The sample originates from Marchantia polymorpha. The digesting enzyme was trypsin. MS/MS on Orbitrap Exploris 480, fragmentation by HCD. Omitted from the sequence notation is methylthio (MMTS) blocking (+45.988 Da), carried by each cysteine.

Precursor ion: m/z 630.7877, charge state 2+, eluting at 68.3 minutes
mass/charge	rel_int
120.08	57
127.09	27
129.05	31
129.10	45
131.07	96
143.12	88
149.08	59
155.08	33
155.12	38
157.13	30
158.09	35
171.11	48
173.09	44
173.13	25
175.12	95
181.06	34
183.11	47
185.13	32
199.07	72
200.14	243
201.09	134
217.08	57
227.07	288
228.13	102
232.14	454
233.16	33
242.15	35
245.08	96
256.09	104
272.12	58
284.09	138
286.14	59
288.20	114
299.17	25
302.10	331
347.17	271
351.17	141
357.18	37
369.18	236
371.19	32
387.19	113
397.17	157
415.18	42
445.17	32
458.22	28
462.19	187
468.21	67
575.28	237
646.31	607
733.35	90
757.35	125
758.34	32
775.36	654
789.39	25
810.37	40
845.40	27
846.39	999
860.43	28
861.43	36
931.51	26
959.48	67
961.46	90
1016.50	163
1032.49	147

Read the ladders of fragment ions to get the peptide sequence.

Taking the precursor at m/z 630.7877 with its charge of 2+, we get a neutral mass of 1259.561 Da.

We read the y series from the C-terminus, starting from water plus a proton (19.018):
y1 175.12: +156.10 = R
y2 232.14: +57.02 = G
y3 347.17: +115.03 = D
y4 462.19: +115.02 = D
y5 575.28: +113.09 = L/I
y6 646.31: +71.03 = A
y7 775.36: +129.05 = E
y8 846.39: +71.03 = A
y9 959.48: +113.09 = L/I
y10 1016.50: +57.02 = G
Gap between the last y ion and the whole peptide (MH+): 244.07 = a mass that would fit D + E

b series, reading in from the N-terminus, initial value a proton (1.007):
b2 245.08: +244.07 = a mass that would fit D + E, or M(+15.99) + P
b3 302.10: +57.02 = G
b4 415.18: +113.08 = L/I

Result: [244.07 Da]GLAEALDDGR, incomplete where a mass is shown. Leu and Ile weigh the same, so both are written L.

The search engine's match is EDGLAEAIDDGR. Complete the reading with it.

- ED: calculated 244.070, observed 244.07
Its calculated mass is 1259.563 Da, and the precursor gives 1259.561.

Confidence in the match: 0.99
Peak labels: y1 at 175.12 | y2 at 232.14 | y3 at 347.17 | y4 at 462.19 | y5 at 575.28 | y6 at 646.31 | y7 at 775.36 | y8 at 846.39 | y9 at 959.48 | y10 at 1016.50 | b2 at 245.08 | b3 at 302.10 | b4 at 415.18 | y1-NH3 at 158.09 | y4-NH3 at 445.17 | y7-H2O at 757.35 | b2-H2O at 227.07 | b3-H2O at 284.09 | b4-H2O at 397.17 | b5-H2O at 468.21 | a2 at 217.08 | a4 at 387.19 | int(GL-CO) at 143.12 | int(LA-CO) at 157.13 | int(GL) at 171.11 | int(AE-CO) at 173.09 | int(LA) at 185.13 | int(AE) at 201.09 | int(GLA) at 242.15 | int(AEA) at 272.12 | int(DGL) at 286.14 | int(DGLA) at 357.18 | int(GLAE) at 371.19